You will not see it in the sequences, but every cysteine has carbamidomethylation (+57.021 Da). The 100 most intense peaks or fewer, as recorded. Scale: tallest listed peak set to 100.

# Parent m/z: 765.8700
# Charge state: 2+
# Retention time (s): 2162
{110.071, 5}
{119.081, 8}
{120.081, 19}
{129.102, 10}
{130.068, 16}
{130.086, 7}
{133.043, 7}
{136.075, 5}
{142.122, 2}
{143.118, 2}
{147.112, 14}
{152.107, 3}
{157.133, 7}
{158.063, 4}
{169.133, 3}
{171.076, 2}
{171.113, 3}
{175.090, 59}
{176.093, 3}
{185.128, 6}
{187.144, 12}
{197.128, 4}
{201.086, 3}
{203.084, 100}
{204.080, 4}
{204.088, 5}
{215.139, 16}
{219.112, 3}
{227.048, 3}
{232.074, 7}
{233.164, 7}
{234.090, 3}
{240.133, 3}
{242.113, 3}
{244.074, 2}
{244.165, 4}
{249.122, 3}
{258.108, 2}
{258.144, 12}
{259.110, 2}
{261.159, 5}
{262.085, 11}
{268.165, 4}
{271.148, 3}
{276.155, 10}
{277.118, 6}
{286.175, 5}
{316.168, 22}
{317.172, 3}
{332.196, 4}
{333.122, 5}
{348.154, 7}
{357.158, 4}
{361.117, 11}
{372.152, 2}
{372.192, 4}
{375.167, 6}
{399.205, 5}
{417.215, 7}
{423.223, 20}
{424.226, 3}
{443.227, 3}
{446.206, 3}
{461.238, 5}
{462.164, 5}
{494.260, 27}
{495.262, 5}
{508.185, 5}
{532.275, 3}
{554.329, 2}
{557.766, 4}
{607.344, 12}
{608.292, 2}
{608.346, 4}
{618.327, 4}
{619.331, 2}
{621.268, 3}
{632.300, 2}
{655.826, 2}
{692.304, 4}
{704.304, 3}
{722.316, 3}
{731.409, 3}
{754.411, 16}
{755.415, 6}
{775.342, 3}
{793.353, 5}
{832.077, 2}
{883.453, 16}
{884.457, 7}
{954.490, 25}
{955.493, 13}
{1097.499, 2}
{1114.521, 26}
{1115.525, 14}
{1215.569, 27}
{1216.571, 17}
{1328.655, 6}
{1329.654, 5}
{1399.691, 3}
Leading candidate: MALTCAEFLAFEK (confidence 0.99)
Modifications: only the fixed ones
Molecular formula: C69H107N15O20S2
Monoisotopic mass: 1529.7258 Da
Error: -0.2 ppm
Intensity explained: 85%
Organism: Tepidanaerobacter acetatoxydans
Stretches of unproven order: none
Annotated peaks:
- 203.084: b(2)
- 175.090: a(2)
- 494.260: y(4)
- 1215.569: y(10)
- 1114.521: y(9)
- 954.490: y(8)
- 316.168: b(3)
- 423.223: y(3)
- 120.081: Imm-F
- 1216.571: y(10) 13C
- 754.411: y(6)
- 883.453: y(7)
- 215.139: int(LT)
- 147.112: y(1)
- 1115.525: y(9) 13C
- 955.493: y(8) 13C
- 258.144: y(2)-H2O
- 187.144: int(LT-CO)
- 607.344: y(5)
- 361.117: int(CAE)
- 262.085: int(TC)
- 276.155: y(2)
- 129.102: y(1)-H2O
- 133.043: Imm-C(cam)
- 157.133: int(AL-CO)
- 130.086: y(1)-NH3
- 232.074: int(CA)
- 233.164: int(FL-CO)
- 348.154: int(AEF)
- 417.215: b(4)
- 884.457: y(7) 13C
- 185.128: int(AL)
- 277.118: int(EF)
- 755.415: y(6) 13C
- 375.167: int(LTC)
- 1328.655: y(11)
- 286.175: int(ALT)
- 399.205: b(4)-H2O
- 333.122: int(TCA)
- 461.238: int(AEFL)
- 204.088: b(2) 13C
- 495.262: y(4) 13C
- 508.185: int(CAEF)
- 462.164: int(TCAE)
- 1329.654: y(11) 13C
- 261.159: int(FL)
- 268.165: int(ALT-H2O)
- 332.196: int(FLA)
- 357.158: int(LTC-H2O)
- 204.080: int(CA-CO)
- 197.128: int(LT-H2O)
- 557.766: y(9)^2+
- 608.346: y(5) 13C
- 424.226: y(3) 13C
- 219.112: int(AF)
- 317.172: b(3) 13C
- 176.093: a(2) 13C
- 1399.691: y(12)
- 201.086: int(AE)
- 234.090: int(TC-CO)
- 249.122: int(EF-CO)
- 446.206: int(ALTC)
- 244.074: int(TC-H2O)
- 608.292: y(10)^2+
- 655.826: y(11)-H2O^2+
- 1097.499: y(9)-NH3

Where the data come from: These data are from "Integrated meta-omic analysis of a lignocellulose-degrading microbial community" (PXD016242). Sample conditions: organism: SEM1b microbial consortium (Ruminiclostridium thermocellum, Coprothermobacter proteolyticus, Methanothermobacter thermautotrophicus and others); material: cells from culture; medium: spruce cellulose medium; time: 18 h. Proteins were subjected to digestion with trypsin. The measurements used Q Exactive as the mass spectrometer and HCD for fragmentation.